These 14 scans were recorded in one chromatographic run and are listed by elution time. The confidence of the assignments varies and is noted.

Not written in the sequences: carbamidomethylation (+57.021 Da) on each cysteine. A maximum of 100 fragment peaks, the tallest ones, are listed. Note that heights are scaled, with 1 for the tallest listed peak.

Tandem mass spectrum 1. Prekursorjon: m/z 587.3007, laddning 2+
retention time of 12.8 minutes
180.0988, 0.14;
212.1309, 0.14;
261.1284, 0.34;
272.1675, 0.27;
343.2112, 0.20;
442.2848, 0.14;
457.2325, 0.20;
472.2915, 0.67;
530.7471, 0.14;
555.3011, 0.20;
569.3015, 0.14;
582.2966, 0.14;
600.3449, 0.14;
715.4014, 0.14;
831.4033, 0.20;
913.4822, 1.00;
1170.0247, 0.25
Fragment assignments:
| m/z | ion |
|---|---|
| 261.1284 | b2 |
| 343.2112 | y3 |
| 457.2325 | y8++ |
| 555.3011 | precursor-CH4SO++ |
| 600.3449 | y5 |
| 831.4033 | b7 |
| 913.4822 | y8 |
ID: IM(+15.99)PTDKEPAR
Chance of being right: 90%
Lower-ranked matches: none in contention
Bond coverage: 3 of 9
Organism: Mus musculus
Precursor neutral mass: 1172.587 Da
Stretches of unproven order: I1-M2, P3-D5, K6-E7, P8-R10

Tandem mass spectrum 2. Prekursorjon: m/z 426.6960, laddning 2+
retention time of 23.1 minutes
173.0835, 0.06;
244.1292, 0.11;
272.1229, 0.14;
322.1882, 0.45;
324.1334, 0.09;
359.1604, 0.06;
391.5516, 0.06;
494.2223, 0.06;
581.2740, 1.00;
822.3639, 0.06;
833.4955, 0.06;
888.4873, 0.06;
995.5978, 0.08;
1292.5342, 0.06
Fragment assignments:
| m/z | ion |
|---|---|
| 244.1292 | a3 |
| 272.1229 | b3 |
| 322.1882 | y2 |
| 359.1604 | b4 |
| 581.2740 | y5 |
ID: DGVSGDFR
Chance of being right: 90%
Lower-ranked matches: none in contention
Bond coverage: 3 of 7
Organism: Mus musculus
Precursor neutral mass: 851.377 Da
Stretches of unproven order: D1-V3, G5-D6, F7-R8

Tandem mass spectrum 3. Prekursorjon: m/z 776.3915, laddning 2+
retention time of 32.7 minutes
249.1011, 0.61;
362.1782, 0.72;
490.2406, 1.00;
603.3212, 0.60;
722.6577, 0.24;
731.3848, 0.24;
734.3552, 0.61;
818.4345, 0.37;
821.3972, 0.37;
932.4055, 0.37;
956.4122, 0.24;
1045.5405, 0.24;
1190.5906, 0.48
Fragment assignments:
| m/z | ion |
|---|---|
| 249.1011 | b2 |
| 362.1782 | b3 |
| 490.2406 | b4 |
| 603.3212 | b5 |
| 731.3848 | b6 |
| 734.3552 | y7 |
| 821.3972 | y8 |
| 1190.5906 | y11 |
ID: (-17.03)-QHLQIQSSQSDLGK
Chance of being right: 90%
Lower-ranked matches: none in contention
Bond coverage: 6 of 13
Organism: Mus musculus
Precursor neutral mass: 1550.768 Da
Stretches of unproven order: Q1-H2, S8-K14

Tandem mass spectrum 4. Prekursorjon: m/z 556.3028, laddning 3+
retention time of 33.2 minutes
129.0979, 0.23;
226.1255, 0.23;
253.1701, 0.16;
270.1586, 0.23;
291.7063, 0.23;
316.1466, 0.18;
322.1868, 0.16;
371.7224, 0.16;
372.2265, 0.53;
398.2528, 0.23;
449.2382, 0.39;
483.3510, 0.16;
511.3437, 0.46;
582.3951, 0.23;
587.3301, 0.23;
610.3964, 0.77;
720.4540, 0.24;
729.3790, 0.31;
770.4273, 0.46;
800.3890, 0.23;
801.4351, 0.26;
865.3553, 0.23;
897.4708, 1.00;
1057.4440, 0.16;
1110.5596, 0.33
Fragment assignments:
| m/z | ion |
|---|---|
| 253.1701 | b2-NH3 |
| 372.2265 | y3 |
| 398.2528 | b3 |
| 449.2382 | y8++ |
| 511.3437 | b4 |
| 610.3964 | b5 |
| 729.3790 | y6 |
| 770.4273 | b6 |
| 897.4708 | y8 |
ID: LRQLVCPAEDLPQK
Chance of being right: 90%
Lower-ranked matches: none in contention
Bond coverage: 6 of 13
Organism: Mus musculus
Precursor neutral mass: 1665.887 Da
Stretches of unproven order: L1-Q3, P7-A8, E9-L11, P12-K14

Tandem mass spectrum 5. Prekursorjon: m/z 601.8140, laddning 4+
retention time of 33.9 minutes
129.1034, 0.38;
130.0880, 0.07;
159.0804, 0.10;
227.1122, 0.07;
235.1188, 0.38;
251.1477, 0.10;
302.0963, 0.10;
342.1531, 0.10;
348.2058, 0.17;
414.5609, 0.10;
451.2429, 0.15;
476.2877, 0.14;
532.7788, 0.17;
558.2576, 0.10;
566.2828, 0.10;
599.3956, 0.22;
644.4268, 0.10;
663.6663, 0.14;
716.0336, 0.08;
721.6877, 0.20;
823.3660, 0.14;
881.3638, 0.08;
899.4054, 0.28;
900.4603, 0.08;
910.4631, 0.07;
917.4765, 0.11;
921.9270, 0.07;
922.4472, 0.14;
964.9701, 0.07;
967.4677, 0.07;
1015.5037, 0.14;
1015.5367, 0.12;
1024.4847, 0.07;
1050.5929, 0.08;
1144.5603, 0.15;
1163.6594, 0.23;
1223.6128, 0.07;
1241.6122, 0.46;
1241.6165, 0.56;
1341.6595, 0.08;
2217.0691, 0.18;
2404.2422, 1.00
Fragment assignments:
| m/z | ion |
|---|---|
| 129.1034 | y1-H2O |
| 130.0880 | y1-NH3 |
| 532.7788 | b9++ |
| 599.3956 | y5 |
| 721.6877 | y18+++ |
| 964.9701 | y16++ |
| 967.4677 | b16++ |
| 1024.4847 | y17-H2O++ |
| 1144.5603 | y9 |
| 1223.6128 | y10-H2O |
| 1241.6165 | y10 |
| 2404.2422 | precursor |
ID: IKPHLMSQEVPEDWDKQPVK
Chance of being right: 90%
Lower-ranked matches: none in contention
Bond coverage: 7 of 19
Organism: Mus musculus
Precursor neutral mass: 2403.227 Da
Stretches of unproven order: I1-K2, P3-H4, L5-E9, E12-D15, Q17-K20

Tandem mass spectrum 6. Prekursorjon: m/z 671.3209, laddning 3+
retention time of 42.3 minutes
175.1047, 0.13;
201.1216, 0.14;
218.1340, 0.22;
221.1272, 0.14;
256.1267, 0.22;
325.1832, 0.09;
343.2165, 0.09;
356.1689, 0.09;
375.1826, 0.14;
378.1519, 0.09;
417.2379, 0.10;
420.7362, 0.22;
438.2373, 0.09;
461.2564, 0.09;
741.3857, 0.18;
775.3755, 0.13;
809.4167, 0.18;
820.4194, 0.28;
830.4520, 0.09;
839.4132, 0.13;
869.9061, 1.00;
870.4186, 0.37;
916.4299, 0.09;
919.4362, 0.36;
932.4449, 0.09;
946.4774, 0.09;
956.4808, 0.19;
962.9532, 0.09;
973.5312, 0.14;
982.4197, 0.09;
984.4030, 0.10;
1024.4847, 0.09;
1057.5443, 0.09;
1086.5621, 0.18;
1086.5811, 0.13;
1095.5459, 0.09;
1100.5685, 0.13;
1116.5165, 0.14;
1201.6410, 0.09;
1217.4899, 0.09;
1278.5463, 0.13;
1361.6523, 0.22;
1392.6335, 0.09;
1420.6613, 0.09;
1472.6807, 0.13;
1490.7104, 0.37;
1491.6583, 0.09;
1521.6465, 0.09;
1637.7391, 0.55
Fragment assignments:
| m/z | ion |
|---|---|
| 201.1216 | y2-NH3 |
| 256.1267 | b3-H2O |
| 375.1826 | b4 |
| 869.9061 | y15++ |
| 919.4362 | y16++ |
| 956.4808 | y9-NH3 |
| 962.9532 | y17++ |
| 1086.5811 | y10 |
| 1201.6410 | y11 |
| 1361.6523 | y12 |
| 1472.6807 | y13-H2O |
| 1490.7104 | y13 |
| 1637.7391 | y14 |
ID: SSVTFECDLGREVANEAK
Chance of being right: 90%
Lower-ranked matches: none in contention
Bond coverage: 8 of 17
Organism: Mus musculus
Precursor neutral mass: 2010.941 Da
Stretches of unproven order: L9-K18

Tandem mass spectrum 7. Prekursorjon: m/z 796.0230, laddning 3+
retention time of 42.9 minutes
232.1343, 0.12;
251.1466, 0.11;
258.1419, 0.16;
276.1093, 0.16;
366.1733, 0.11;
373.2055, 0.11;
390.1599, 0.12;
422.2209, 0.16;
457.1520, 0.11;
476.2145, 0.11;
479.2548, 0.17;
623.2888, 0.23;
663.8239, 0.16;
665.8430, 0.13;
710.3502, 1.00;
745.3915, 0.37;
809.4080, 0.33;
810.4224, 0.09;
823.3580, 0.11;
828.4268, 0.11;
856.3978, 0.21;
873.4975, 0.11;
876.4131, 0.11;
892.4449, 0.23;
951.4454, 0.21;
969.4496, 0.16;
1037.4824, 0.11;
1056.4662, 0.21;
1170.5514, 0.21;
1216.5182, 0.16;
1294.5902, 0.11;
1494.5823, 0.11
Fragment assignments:
| m/z | ion |
|---|---|
| 258.1419 | y2-NH3 |
| 373.2055 | b6++ |
| 476.2145 | y9-H2O++ |
| 479.2548 | y4 |
| 710.3502 | y7 |
| 745.3915 | b6 |
| 809.4080 | y8 |
| 892.4449 | b7 |
| 951.4454 | y9-H2O |
| 969.4496 | y9 |
| 1056.4662 | y10 |
| 1170.5514 | b9 |
| 1216.5182 | y11 |
| 1494.5823 | y13 |
ID: KLM(+15.99)NIEFYDCSCVSGSGFQK
Chance of being right: 90%
Lower-ranked matches: none in contention
Bond coverage: 8 of 19
Organism: Mus musculus
Precursor neutral mass: 2385.047 Da
Stretches of unproven order: K1-E6, Y8-D9, S14-S16, G17-K20

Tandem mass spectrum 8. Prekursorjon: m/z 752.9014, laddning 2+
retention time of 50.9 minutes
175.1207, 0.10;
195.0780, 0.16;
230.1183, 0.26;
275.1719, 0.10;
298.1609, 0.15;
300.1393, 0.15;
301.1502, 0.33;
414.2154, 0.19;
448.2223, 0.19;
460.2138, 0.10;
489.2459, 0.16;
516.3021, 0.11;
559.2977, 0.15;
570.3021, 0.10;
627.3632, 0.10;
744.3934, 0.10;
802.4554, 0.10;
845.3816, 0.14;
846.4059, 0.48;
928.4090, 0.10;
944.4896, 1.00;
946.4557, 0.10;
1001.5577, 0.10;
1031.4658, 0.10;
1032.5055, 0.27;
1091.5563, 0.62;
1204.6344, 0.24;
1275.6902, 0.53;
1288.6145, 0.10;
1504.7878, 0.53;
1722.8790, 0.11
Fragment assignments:
| m/z | ion |
|---|---|
| 275.1719 | y2 |
| 301.1502 | b3 |
| 744.3934 | precursor-NH3++ |
| 944.4896 | y9 |
| 1091.5563 | y10 |
| 1204.6344 | y11 |
| 1275.6902 | y12 |
| 1504.7878 | precursor |
ID: TQAIFPISSLGDQK
Chance of being right: 90%
Lower-ranked matches: none in contention
Bond coverage: 5 of 13
Organism: Mus musculus
Precursor neutral mass: 1503.788 Da
Stretches of unproven order: T1-Q2, P6-D12, Q13-K14

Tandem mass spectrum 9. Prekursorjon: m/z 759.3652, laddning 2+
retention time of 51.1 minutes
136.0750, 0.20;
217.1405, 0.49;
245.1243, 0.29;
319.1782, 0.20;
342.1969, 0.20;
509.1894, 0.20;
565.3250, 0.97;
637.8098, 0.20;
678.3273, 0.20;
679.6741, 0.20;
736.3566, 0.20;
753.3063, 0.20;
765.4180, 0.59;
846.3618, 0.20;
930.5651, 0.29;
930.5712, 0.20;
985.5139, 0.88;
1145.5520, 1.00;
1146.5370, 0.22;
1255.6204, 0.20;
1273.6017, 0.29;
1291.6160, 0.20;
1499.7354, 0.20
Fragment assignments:
| m/z | ion |
|---|---|
| 136.0750 | immonium Y |
| 217.1405 | a2 |
| 245.1243 | y2-NH3 |
| 319.1782 | y3 |
| 753.3063 | b6 |
| 765.4180 | y7 |
| 985.5139 | y9 |
| 1145.5520 | y10 |
| 1273.6017 | y11 |
ID: MLQCGYSIVFGSR
Chance of being right: 90%
Lower-ranked matches: none in contention
Bond coverage: 5 of 12
Organism: Mus musculus
Precursor neutral mass: 1516.716 Da
Stretches of unproven order: M1-L2, G5-Y6, S7-F10, G11-R13

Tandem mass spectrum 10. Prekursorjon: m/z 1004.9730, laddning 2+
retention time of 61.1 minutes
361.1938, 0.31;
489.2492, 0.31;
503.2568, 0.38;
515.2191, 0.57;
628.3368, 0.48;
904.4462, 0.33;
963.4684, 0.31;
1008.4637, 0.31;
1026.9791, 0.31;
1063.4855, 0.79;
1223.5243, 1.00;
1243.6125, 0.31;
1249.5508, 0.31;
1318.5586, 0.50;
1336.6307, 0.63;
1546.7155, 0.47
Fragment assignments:
| m/z | ion |
|---|---|
| 361.1938 | y2 |
| 489.2492 | y3 |
| 1063.4855 | y8 |
| 1223.5243 | y9 |
| 1546.7155 | y12 |
ID: FSNNPILCNMDTIQWR
Chance of being right: 90%
Lower-ranked matches: none in contention
Bond coverage: 5 of 15
Organism: Mus musculus
Precursor neutral mass: 2007.931 Da
Stretches of unproven order: F1-N4, P5-L7, N9-I13, W15-R16

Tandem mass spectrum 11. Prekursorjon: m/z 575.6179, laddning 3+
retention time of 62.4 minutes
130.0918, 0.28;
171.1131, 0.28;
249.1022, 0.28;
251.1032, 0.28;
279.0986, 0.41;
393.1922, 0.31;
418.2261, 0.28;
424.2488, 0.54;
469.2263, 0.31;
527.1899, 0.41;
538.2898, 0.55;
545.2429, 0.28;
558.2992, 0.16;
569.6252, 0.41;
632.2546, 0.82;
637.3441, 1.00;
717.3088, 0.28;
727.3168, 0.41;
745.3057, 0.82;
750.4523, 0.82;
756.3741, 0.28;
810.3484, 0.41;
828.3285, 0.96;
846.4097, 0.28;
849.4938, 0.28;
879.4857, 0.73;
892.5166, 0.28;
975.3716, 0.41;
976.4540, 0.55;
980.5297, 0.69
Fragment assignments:
| m/z | ion |
|---|---|
| 249.1022 | b2-H2O |
| 251.1032 | internal YD-CO |
| 279.0986 | internal YD |
| 527.1899 | b4-H2O |
| 538.2898 | y4 |
| 569.6252 | precursor-H2O+++ |
| 637.3441 | y5 |
| 727.3168 | b6-H2O |
| 745.3057 | b6 |
| 750.4523 | y6 |
| 879.4857 | y7 |
| 980.5297 | y8 |
ID: EHYDSLTELVDYLK
Chance of being right: 90%
Lower-ranked matches: none in contention
Bond coverage: 5 of 13
Organism: Mus musculus
Precursor neutral mass: 1723.832 Da
Stretches of unproven order: E1-L6, D11-K14

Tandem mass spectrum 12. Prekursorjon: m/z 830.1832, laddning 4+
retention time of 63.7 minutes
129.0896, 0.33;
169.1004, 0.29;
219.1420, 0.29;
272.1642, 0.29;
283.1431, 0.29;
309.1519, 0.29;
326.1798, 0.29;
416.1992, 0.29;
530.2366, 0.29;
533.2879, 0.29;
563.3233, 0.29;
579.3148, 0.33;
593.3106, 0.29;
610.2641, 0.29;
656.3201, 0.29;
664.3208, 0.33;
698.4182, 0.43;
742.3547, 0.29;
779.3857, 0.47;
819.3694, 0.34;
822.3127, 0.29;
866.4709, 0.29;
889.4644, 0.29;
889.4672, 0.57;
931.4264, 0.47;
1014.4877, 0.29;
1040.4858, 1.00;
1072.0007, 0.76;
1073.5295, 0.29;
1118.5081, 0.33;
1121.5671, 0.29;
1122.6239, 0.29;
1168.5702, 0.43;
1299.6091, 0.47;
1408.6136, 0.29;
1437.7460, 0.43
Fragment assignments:
| m/z | ion |
|---|---|
| 698.4182 | b8 |
| 866.4709 | b18-NH3++ |
| 1040.4858 | y10 |
| 1122.6239 | b12 |
| 1168.5702 | y11 |
| 1299.6091 | y12 |
| 1437.7460 | b15 |
ID: AALSAGKVPPETIDSVIVGNVMQSSSDAAYLAR
Chance of being right: 60%
Lower-ranked matches: none in contention
Precursor neutral mass: 3316.704 Da

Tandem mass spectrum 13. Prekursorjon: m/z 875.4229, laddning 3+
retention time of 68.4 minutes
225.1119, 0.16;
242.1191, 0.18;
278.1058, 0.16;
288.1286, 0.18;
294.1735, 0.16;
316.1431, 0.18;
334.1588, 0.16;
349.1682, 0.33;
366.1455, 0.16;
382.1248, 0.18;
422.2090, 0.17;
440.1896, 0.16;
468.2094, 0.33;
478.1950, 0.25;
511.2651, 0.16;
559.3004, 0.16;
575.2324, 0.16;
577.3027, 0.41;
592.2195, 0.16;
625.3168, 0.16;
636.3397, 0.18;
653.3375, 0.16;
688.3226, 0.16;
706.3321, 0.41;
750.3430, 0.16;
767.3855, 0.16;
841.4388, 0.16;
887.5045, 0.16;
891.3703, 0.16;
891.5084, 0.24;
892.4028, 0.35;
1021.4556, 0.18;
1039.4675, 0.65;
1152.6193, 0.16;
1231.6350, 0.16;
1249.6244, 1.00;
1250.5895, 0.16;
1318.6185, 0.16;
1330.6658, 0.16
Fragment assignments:
| m/z | ion |
|---|---|
| 349.1682 | y3 |
| 468.2094 | b5-NH3 |
| 478.1950 | internal YEAN |
| 625.3168 | y10++ |
| 688.3226 | y6-H2O |
| 706.3321 | y6 |
| 767.3855 | b8-NH3 |
| 841.4388 | b9 |
| 892.4028 | y7 |
| 1021.4556 | y8-H2O |
| 1039.4675 | y8 |
| 1249.6244 | y10 |
ID: LQGDALSVGGYEANPIFWEEVSDK
Chance of being right: 90%
Lower-ranked matches: none in contention
Bond coverage: 6 of 23
Organism: Mus musculus
Precursor neutral mass: 2623.247 Da
Stretches of unproven order: L1-G9, G10-N14, P15-I16, E19-V21, S22-K24

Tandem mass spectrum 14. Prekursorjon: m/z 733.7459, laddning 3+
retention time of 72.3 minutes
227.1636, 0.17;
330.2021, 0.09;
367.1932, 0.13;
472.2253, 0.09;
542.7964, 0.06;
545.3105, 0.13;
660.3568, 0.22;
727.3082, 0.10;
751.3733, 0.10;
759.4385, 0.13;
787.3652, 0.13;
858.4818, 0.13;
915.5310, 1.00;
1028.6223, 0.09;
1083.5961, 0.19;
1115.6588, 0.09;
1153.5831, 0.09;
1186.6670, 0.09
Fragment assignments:
| m/z | ion |
|---|---|
| 660.3568 | y6 |
| 759.4385 | y7 |
| 915.5310 | y9 |
| 1028.6223 | y10 |
| 1115.6588 | y11 |
| 1186.6670 | y12 |
ID: IISLDASEALASLGVVDVVTAR
Chance of being right: 90%
Lower-ranked matches: none in contention
Bond coverage: 6 of 21
Organism: Mus musculus
Precursor neutral mass: 2198.216 Da
Stretches of unproven order: I1-L10, G14-V15, D17-R22

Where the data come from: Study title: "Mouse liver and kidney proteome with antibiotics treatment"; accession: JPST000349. organism=Mus musculus. The study asks how dysbiosis (altered gut flora, for example after antibiotic treatment) changes protein levels in mouse liver and kidney, focusing on drug-metabolizing enzymes and transporters relevant to pharmacokinetics. Recorded for this sample: material: liver. Proteolysis: trypsin. Run on TripleTOF 5600.